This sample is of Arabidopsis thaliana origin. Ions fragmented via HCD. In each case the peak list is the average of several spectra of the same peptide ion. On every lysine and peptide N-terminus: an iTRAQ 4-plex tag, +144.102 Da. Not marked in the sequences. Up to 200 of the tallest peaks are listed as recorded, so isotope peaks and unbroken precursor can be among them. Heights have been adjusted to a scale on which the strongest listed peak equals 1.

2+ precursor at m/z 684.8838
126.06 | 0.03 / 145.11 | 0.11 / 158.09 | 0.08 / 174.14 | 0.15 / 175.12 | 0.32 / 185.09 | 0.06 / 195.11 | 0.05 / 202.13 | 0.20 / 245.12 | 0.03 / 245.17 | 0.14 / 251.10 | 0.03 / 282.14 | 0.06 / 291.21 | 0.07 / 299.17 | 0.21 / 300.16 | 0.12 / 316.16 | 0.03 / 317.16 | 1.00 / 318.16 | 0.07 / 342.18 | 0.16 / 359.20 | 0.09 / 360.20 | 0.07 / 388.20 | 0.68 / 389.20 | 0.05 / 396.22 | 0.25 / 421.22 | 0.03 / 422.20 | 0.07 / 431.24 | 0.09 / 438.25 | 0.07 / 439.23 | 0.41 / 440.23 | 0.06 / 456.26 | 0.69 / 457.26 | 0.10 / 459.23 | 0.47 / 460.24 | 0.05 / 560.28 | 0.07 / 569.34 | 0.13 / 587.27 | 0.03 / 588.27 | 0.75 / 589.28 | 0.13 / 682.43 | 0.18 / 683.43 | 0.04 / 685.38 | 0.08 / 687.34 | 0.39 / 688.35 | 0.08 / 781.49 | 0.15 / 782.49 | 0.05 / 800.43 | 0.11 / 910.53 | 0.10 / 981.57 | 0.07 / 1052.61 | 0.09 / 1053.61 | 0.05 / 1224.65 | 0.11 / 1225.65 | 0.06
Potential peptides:
1) GDAAEVLLPPSR (confidence 99%)
Elemental formula: C57[13C]3H101N16[15N]O19
Theoretical neutral mass: 1367.7531 Da
Intensity explained: 87%
Backbone bonds with an ion: 10 of 11
Matched peaks: 317.16 = b2; 588.27 = b5; 456.26 = y4; 388.20 = b3; 459.23 = b4; 439.23 = y4-NH3; 687.34 = b6; 175.12 = y1; 202.13 = b1; 682.43 = y6; 342.18 = y3-NH3; 781.49 = y7; 174.14 = a1; 569.34 = y5; 589.28 = b5 isotope; 300.16 = internal AEV; 145.11 = cleaved tag; 800.43 = b7; 457.26 = y4 isotope; 910.53 = y8; 431.24 = a4; 1052.61 = y10; 359.20 = y3; 688.35 = b6 isotope; 158.09 = y1-NH3; 560.28 = a5; 438.25 = y4-H2O; 360.20 = a3; 318.16 = b2 isotope; 981.57 = y9; 282.14 = internal PPS; 185.09 = internal PS; 440.23 = y4-NH3 isotope; 782.49 = y7 isotope; 389.20 = b3 isotope; 1053.61 = y10 isotope; 195.11 = internal PP; 460.24 = b4 isotope; 683.43 = y6 isotope; 245.12 = y2-NH3